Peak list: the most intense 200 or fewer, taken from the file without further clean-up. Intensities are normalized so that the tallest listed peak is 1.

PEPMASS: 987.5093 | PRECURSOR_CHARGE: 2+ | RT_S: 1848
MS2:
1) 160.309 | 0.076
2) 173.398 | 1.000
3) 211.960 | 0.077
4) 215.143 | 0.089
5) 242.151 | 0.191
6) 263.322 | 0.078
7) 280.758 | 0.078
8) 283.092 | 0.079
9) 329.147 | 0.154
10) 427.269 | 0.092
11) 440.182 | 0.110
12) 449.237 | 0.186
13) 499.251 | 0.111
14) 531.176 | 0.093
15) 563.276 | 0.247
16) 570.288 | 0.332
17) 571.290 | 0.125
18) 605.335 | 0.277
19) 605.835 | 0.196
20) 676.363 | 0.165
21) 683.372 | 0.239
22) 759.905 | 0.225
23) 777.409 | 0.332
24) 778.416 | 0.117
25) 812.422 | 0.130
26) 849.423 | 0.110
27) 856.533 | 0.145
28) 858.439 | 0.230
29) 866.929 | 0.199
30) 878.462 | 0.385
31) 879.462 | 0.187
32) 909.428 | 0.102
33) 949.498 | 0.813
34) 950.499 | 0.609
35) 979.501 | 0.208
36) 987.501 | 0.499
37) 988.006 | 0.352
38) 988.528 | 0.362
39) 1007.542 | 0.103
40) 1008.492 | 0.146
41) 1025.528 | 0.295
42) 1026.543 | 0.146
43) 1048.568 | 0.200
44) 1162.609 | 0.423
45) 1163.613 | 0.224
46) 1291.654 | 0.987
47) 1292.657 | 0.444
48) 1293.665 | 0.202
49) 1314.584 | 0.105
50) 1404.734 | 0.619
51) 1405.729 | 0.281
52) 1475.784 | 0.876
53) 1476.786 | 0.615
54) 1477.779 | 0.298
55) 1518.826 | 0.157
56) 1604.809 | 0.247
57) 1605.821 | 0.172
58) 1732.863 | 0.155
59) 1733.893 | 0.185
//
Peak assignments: 242.151 b2; 329.147 internal QEA; 449.237 y4; 499.251 b4; 563.276 y5; 570.288 b5; 571.290 b5 13C; 676.363 y6; 683.372 b6; 777.409 y7; 778.416 y7 13C; 812.422 b7; 858.439 y16-NH3^2+; 866.929 y16^2+; 878.462 y8; 879.462 y8 13C; 909.428 b8-NH3; 949.498 y9; 950.499 y9 13C; 1008.492 b9-NH3; 1025.528 b9; 1048.568 y10; 1162.609 y11; 1163.613 y11 13C; 1291.654 y12; 1292.657 y12 13C; 1293.665 y12 13C2; 1404.734 y13; 1405.729 y13 13C; 1475.784 y14; 1476.786 y14 13C; 1477.779 y14 13C2; 1604.809 y15; 1605.821 y15 13C; 1732.863 y16
Likeliest peptide: LQQEAIENVATTLNTSNK (very high)
Modified residues: none; Calculated mass: 1973.0065 Da; Precursor mass error: -1.3 ppm; Explained intensity: 70%; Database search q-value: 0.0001; Observed mass: 1973.004 Da

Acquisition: The sample is from Ferrimicrobium acidiphilum DSM 19497. Sample conditions: run type: fraction series; strain: DSM 19497; material: cells; fraction: basic reverse phase fraction 10. Peptides were produced with trypsin as the protease. Note that the data were acquired on Orbitrap Fusion with HCD fragmentation.